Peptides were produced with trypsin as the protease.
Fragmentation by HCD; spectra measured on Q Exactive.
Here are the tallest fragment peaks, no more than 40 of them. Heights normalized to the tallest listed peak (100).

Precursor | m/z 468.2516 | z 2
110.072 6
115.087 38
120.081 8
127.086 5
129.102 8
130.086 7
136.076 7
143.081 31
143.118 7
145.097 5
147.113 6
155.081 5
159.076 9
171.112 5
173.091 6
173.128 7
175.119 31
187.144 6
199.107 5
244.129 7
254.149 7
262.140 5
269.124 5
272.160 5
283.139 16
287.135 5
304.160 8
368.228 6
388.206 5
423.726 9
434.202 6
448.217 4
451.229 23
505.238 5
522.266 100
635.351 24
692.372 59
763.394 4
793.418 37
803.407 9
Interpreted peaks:
  115.09 a2
  120.08 imm. F
  143.08 b2
  143.12 internal GI-28
  145.10 internal AT-28
  155.08 internal AT-18
  159.08 internal TG
  171.11 internal GI
  173.09 internal AT
  175.12 y1
  244.13 b3
  254.15 internal TGI-18
  272.16 internal TGI
  283.14 b4-18
  287.14 y2-17
  304.16 y2
  388.21 y7-18^2
  423.73 y8-18^2
  434.20 y3-17
  451.23 y3
  505.24 y4-17
  522.27 y4
  635.35 y5
  692.37 y6
  793.42 y7
Peptide call: AATGIAFER - 99%
Formula: C41H66N12O13
Precursor error: +1.5 ppm
Intensity explained: 84%
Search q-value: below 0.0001
Measured neutral mass: 934.489 Da